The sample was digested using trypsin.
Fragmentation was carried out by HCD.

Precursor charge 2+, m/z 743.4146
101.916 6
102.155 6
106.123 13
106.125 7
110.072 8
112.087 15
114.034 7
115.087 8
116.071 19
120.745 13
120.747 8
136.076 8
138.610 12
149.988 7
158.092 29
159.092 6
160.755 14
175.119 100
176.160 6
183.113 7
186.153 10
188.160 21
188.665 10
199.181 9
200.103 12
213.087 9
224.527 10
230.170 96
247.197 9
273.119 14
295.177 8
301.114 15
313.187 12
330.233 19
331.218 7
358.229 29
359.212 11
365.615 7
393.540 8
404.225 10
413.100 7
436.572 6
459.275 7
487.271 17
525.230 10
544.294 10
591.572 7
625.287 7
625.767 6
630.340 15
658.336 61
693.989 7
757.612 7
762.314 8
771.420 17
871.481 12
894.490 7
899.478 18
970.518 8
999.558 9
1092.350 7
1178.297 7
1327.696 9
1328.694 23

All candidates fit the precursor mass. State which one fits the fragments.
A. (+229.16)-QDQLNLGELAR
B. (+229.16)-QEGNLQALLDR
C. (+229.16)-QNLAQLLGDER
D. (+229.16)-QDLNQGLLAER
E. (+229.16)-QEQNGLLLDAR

Choose B, (+229.16)-QEGNLQALLDR.

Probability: 0.99
Labelled peaks:
175.119	y1
999.558	y9
358.229	b1
487.271	b2
544.294	b3
658.336	b4
771.420	b5
899.478	b6
970.518	b7
158.092	y1-NH3
273.119	y2-NH3
330.233	a1
459.275	a2
630.340	a4
871.481	a6
301.114	internal EGN
313.187	internal LQA
112.087	imm(R-NH3)
230.170	cleaved tag